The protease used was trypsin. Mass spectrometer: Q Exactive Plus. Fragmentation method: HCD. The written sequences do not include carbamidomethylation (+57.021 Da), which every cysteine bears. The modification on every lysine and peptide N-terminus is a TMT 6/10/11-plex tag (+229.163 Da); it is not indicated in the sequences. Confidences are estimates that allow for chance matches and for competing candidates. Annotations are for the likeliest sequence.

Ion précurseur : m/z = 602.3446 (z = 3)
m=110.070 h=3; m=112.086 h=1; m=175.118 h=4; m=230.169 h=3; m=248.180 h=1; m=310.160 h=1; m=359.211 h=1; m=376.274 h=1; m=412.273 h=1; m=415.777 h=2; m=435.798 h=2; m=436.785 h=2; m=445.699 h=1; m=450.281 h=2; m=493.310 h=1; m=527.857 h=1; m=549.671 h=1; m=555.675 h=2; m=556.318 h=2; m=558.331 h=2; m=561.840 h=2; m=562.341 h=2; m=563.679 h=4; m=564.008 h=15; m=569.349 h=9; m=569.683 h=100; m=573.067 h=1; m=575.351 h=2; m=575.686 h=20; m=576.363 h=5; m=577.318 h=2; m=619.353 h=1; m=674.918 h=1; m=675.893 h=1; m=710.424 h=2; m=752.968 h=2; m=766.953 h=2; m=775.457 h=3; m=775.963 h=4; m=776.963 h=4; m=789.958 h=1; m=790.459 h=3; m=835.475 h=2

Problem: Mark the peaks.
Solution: 175.118 is y(1); 556.318 is y(5); 359.211 is b(1); 436.785 is b(3) 2+; 835.475 is y(8)-H3PO4; 674.918 is y(10)-H3PO4 2+; 576.363 is b(6)-H3PO4 2+; 710.424 is b(9)-H3PO4 2+; 569.683 is precursor-H3PO4 3+; 112.086 is Imm-R-NH3; 230.169 is intact tag

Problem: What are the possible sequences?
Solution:
#1 EKRPLS[Phospho]GPNIR - 98%

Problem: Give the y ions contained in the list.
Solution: y1 and y5.

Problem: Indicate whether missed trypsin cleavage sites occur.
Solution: 1, on the C-terminal side of K2.

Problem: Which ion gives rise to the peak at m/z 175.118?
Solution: m/z 175.118 represents y(1), namely the last residue (R), charge 1+.